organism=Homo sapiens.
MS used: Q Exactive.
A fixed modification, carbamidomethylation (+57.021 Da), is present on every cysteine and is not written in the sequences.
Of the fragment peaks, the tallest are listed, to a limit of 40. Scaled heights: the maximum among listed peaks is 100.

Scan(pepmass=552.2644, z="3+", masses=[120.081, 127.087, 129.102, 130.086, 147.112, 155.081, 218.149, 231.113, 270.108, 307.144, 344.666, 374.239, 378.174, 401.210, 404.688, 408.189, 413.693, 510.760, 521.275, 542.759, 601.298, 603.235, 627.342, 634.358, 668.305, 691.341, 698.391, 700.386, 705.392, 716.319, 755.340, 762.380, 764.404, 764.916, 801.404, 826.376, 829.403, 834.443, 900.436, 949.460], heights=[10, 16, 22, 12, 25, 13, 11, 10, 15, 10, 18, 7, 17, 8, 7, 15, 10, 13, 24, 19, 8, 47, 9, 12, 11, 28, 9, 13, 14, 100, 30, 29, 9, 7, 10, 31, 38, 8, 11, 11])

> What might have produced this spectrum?
#1 DSRDELLASM[Oxidation]M[Oxidation]AGVK - 0.99

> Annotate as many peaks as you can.
y1-H2O = 129.10, y1-NH3 = 130.09, y1 = 147.11, y4 = 374.24, y7++ = 378.17, y8-H2O++ = 404.69, y8++ = 413.69, y5 = 521.28, b5 = 603.24, y6 = 668.31, y7-CH4SO = 691.34, b6 = 716.32, y7 = 755.34, y8-CH4SO = 762.38, a7 = 801.40, y8 = 826.38, b7 = 829.40, b8 = 900.44

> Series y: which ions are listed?
y1, y4, y5, y6, y7 and y8.

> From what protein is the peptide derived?
Telomere length regulation protein TEL2 homolog (TELO2, Q9Y4R8), residues 378 to 392.

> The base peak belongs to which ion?
It is b6 at m/z 716.319: the first 6 residues (DSRDEL), charge 1+.

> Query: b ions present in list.
b5, b6, b7 and b8.